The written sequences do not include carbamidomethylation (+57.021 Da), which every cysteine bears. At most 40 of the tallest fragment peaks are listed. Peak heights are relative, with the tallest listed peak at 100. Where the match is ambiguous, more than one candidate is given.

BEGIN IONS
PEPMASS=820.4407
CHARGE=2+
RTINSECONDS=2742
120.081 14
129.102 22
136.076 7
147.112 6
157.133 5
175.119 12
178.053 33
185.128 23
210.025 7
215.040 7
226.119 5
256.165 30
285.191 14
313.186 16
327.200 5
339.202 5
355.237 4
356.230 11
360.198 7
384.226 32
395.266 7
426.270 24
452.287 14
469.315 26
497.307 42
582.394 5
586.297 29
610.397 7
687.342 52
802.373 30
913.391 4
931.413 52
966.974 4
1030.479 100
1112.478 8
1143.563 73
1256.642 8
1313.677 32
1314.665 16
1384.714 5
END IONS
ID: LAAAGLIVEDTPEGQR (fairly confident, 90%)
PTMs: none
Calculated mass: 1638.8577 Da
Precursor error: +5.6 ppm
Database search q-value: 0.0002
Species: Frankia alni
Identified fragments: 1030.479 -> y_9+; 1143.563 -> y_10+; 931.413 -> y_8+; 687.342 -> y_6+; 497.307 -> b_6+; 1313.677 -> y_12+; 384.226 -> b_5+; 802.373 -> y_7+; 256.165 -> b_3+; 586.297 -> y_5+; 469.315 -> a_6+; 185.128 -> b_2+; 313.186 -> int(AAGL); 175.119 -> y_1+; 356.230 -> a_5+; 1256.642 -> y_11+; 360.198 -> y_3+; 610.397 -> b_7+; 1384.714 -> y_13+; 327.200 -> b_4+; 157.133 -> a_2+; 582.394 -> a_7+; 913.391 -> y_8-H2O+

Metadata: This one is from Frankia alni. The digesting enzyme was trypsin. Instrument | Q Exactive HF.